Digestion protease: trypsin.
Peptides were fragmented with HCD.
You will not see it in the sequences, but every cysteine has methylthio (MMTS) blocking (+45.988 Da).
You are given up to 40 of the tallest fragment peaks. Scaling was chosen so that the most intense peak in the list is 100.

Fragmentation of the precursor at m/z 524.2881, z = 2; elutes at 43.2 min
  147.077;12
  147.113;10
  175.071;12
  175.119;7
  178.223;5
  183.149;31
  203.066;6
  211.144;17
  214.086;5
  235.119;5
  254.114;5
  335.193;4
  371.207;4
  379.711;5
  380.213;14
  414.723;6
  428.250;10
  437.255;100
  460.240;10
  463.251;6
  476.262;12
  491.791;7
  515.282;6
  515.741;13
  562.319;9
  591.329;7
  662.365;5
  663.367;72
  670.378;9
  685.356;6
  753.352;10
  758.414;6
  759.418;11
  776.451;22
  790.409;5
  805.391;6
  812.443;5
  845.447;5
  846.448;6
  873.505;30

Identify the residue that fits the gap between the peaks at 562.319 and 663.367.
Spacing 101.048 -> threonine (T), residue mass 101.048.

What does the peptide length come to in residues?
Number of residues: 10.

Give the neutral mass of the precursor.
1046.562 Da, from (m/z − 1.00728) × 2.

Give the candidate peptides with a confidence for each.
SSPITVQTSK - 0.99

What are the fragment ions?
437.26 = y8^2, 663.37 = y6, 183.15 = int(PI-CO), 873.51 = y8, 776.45 = y7, 211.14 = int(PI), 380.21 = y7-NH3^2, 175.07 = b2, 147.08 = a2, 759.42 = y7-NH3, 428.25 = y8-H2O^2, 147.11 = y1, 562.32 = y5, 515.28 = p-H2O^2, 463.25 = y4, 254.11 = b3-H2O, 335.19 = y3